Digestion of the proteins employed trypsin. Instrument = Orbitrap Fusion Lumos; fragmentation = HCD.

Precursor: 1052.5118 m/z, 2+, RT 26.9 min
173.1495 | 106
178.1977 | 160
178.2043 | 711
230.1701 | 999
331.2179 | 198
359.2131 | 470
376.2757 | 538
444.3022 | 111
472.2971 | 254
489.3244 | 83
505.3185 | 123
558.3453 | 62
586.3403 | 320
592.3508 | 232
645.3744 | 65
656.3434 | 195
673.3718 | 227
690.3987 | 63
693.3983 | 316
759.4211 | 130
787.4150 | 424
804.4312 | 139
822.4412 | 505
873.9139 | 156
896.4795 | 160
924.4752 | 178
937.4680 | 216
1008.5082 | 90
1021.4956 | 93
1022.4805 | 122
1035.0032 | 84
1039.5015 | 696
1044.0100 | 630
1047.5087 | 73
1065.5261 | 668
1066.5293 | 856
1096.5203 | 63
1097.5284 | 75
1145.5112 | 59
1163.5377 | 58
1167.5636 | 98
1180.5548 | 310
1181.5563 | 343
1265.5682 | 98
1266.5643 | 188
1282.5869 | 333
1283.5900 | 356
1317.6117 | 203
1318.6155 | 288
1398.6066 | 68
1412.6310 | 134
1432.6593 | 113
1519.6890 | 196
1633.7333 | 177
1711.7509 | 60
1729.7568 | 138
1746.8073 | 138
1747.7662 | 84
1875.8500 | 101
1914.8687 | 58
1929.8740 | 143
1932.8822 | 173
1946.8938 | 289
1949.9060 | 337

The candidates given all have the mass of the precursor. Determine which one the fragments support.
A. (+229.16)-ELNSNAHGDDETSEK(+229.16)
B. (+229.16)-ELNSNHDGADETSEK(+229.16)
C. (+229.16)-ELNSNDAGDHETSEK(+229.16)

B
Match counts for b and y ions: 14 for A, 20 for B and 13 for C.

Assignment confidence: high
Identified fragments:
376.2757: y(1) +K(+229.16)
505.3185: y(2) +E
592.3508: y(3) +S
693.3983: y(4) +T
822.4412: y(5) +E
937.4680: y(6) +D
1008.5082: y(7) +A
1065.5261: y(8) +G
1180.5548: y(9) +D
1317.6117: y(10) +H
359.2131: b(1) +(+229.16)-E
472.2971: b(2) +L
586.3403: b(3) +N
673.3718: b(4) +S
787.4150: b(5) +N
924.4752: b(6) +H
1039.5015: b(7) +D
1096.5203: b(8) +G
1167.5636: b(9) +A
1282.5869: b(10) +D
804.4312: y(5)-H2O
1047.5087: y(8)-H2O
1163.5377: y(9)-NH3
656.3434: b(4)-NH3
1021.4956: b(7)-H2O
1022.4805: b(7)-NH3
1265.5682: b(10)-NH3
331.2179: a(1)
444.3022: a(2)
558.3453: a(3)
645.3744: a(4)
759.4211: a(5)
896.4795: a(6)
1044.0100: parent-NH3++
230.1701: tag ion
1066.5293: y(8) isotope
1097.5284: b(8) isotope
1181.5563: y(9) isotope
1283.5900: b(10) isotope
1318.6155: y(10) isotope